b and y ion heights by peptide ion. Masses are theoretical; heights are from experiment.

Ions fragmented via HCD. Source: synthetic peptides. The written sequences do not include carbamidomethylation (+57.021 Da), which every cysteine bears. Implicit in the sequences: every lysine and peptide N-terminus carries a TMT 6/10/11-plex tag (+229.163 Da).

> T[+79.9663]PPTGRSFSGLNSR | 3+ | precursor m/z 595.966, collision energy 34
m/z 175.119, I 0.07, id y(1)
m/z 262.151, I 0.01, id y(2)
m/z 376.194, I 0.01, id y(3)
m/z 411.184, I 0.34, id b(1)
m/z 460.234, I 0.02, id b(6) 2+
m/z 503.750, I 0.01, id b(7) 2+
m/z 512.270, I 0.01, id y(9) 2+
m/z 540.781, I 0.02, id y(10) 2+
m/z 546.299, I 0.04, id y(5)
m/z 591.305, I 0.01, id y(11) 2+
m/z 633.331, I 0.06, id y(6)
m/z 639.831, I 0.08, id y(12) 2+
m/z 649.311, I 0.02, id b(10) 2+
m/z 688.357, I 1.00, id y(13) 2+
m/z 705.853, I 0.02, id b(11) 2+
m/z 762.874, I 0.01, id b(12) 2+
m/z 763.359, I 0.01, id b(5)
m/z 780.400, I 0.03, id y(7)
m/z 867.432, I 0.05, id y(8)

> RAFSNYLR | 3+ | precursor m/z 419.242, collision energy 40
m/z 175.119, I 1.00, id y(1)
m/z 193.639, I 0.33, id b(1) 2+
m/z 229.158, I 0.05, id b(2) 2+
m/z 283.158, I 0.01, id y(4) 2+
m/z 288.203, I 0.27, id y(2)
m/z 302.692, I 0.05, id b(3) 2+
m/z 346.208, I 0.11, id b(4) 2+
m/z 386.271, I 0.04, id b(1)
m/z 403.230, I 0.57, id b(5) 2+
m/z 451.266, I 0.22, id y(3)
m/z 457.308, I 0.02, id b(2)
m/z 484.761, I 0.05, id b(6) 2+
m/z 565.309, I 0.18, id y(4)
m/z 604.377, I 0.02, id b(3)
m/z 652.341, I 0.23, id y(5)
m/z 691.409, I 0.06, id b(4)
m/z 799.410, I 0.08, id y(6)
m/z 805.452, I 0.22, id b(5)
m/z 870.447, I 0.12, id y(7)
m/z 968.515, I 0.01, id b(6)

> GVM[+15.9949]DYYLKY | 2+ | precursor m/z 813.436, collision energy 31
m/z 287.192, I 0.28, id b(1)
m/z 386.260, I 0.47, id b(2)
m/z 533.295, I 0.07, id b(3)
m/z 539.339, I 0.59, id y(2)
m/z 648.322, I 0.61, id b(4)
m/z 652.423, I 0.43, id y(3)
m/z 722.899, I 0.59, id b(8) 2+
m/z 811.386, I 0.17, id b(5)
m/z 815.486, I 0.42, id y(4)
m/z 974.449, I 0.16, id b(6)
m/z 978.550, I 1.00, id y(5)
m/z 1087.533, I 0.14, id b(7)
m/z 1093.577, I 0.22, id y(6)
m/z 1240.612, I 0.08, id y(7)

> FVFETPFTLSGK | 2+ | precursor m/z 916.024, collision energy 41
m/z 376.276, I 0.14, id y(1)
m/z 377.239, I 1.00, id b(1)
m/z 433.297, I 0.27, id y(2)
m/z 476.307, I 0.63, id b(2)
m/z 520.329, I 0.34, id y(3)
m/z 623.375, I 0.30, id b(3)
m/z 633.413, I 0.15, id y(4)
m/z 734.461, I 0.13, id y(5)
m/z 752.418, I 0.42, id b(4)
m/z 853.466, I 0.16, id b(5)
m/z 881.529, I 0.04, id y(6)
m/z 978.582, I 0.23, id y(7)
m/z 1079.630, I 0.04, id y(8)
m/z 1097.587, I 0.02, id b(7)
m/z 1198.635, I 0.01, id b(8)
m/z 1208.672, I 0.02, id y(9)
m/z 1355.741, I 0.02, id y(10)
m/z 1454.809, I 0.01, id y(11)

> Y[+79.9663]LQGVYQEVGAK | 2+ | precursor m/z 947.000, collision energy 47
m/z 376.276, I 0.38, id y(1)
m/z 447.313, I 0.13, id y(2)
m/z 473.200, I 1.00, id b(1)
m/z 504.334, I 0.32, id y(3)
m/z 586.284, I 0.27, id b(2)
m/z 603.403, I 0.14, id y(4)
m/z 714.343, I 0.30, id b(3)
m/z 732.445, I 0.05, id y(5)
m/z 771.364, I 0.31, id b(4)
m/z 860.504, I 0.02, id y(6)
m/z 870.432, I 0.12, id b(5)
m/z 1033.496, I 0.04, id b(6)
m/z 1161.554, I 0.02, id b(7)

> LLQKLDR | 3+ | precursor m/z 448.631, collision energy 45
m/z 175.119, I 1.00, id y(1)
m/z 290.146, I 0.06, id y(2)
m/z 343.254, I 0.41, id b(1)
m/z 380.748, I 0.01, id y(4) 2+
m/z 403.230, I 0.06, id y(3)
m/z 444.777, I 0.01, id y(5) 2+
m/z 456.338, I 0.26, id b(2)
m/z 471.331, I 0.09, id b(4) 2+
m/z 501.319, I 0.04, id y(6) 2+
m/z 584.397, I 0.16, id b(3)
m/z 585.387, I 0.07, id b(6) 2+
m/z 888.546, I 0.01, id y(5)
m/z 1001.630, I 0.02, id y(6)